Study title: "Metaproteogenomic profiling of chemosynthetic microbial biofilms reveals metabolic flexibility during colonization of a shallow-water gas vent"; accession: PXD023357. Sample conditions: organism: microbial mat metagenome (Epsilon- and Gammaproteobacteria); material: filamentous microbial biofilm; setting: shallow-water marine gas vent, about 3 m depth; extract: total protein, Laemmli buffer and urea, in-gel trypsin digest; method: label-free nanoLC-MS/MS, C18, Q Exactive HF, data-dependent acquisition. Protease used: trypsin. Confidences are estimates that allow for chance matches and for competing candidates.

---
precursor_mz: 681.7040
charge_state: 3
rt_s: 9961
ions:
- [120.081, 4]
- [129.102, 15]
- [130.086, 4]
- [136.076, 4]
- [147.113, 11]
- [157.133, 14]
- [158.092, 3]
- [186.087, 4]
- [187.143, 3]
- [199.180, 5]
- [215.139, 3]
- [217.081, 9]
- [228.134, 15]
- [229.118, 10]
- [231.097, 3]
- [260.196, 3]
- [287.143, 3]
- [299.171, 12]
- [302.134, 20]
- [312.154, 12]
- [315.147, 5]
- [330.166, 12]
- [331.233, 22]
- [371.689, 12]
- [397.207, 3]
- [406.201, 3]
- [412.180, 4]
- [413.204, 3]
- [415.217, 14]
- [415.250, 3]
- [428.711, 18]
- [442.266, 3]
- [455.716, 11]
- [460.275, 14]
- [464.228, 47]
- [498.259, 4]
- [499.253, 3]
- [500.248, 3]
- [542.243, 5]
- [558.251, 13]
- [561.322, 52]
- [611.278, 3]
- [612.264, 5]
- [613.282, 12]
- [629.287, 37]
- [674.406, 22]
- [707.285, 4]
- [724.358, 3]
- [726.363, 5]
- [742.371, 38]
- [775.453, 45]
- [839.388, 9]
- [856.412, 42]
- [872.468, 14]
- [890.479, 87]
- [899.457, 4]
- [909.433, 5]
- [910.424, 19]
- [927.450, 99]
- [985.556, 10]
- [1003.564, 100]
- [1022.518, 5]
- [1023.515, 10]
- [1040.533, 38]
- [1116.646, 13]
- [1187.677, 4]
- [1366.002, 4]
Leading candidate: KDANEALNAILDTITEALK
Reliability: secure
Mods: none
Mass error: +0.3 ppm
Matched intensity: 92%
Observed mass: 2042.090 Da
Order taken from the database: K1-E5
Interpreted peaks:
mz,ion
129.102,y1-H2O
130.086,y1-NH3
147.113,y1
158.092,internal-AN-CO
186.087,internal-AN
187.143,internal-TI-CO
215.139,internal-TI
217.081,internal-DT
228.134,internal-LN
229.118,internal-LD
231.097,internal-TE
260.196,y2
299.171,internal-ALN
302.134,internal-TEA
312.154,internal-LDT-H2O
315.147,b6 2+
330.166,internal-LDT
331.233,y3
371.689,b7 2+
412.180,b4-NH3
415.217,internal-ITEA
428.711,b8 2+
442.266,y4-H2O
455.716,b9-NH3 2+
460.275,y4
464.228,b9 2+
558.251,b5
561.322,y5
611.278,b6-H2O
612.264,b6-NH3
629.287,b6
674.406,y6
724.358,b7-H2O
742.371,b7
775.453,y7
839.388,b8-NH3
856.412,b8
872.468,y8-H2O
890.479,y8
899.457,a9
909.433,b9-H2O
910.424,b9-NH3
927.450,b9
985.556,y9-H2O
1003.564,y9
1022.518,b10-H2O
1023.515,b10-NH3
1040.533,b10
1116.646,y10
1187.677,y11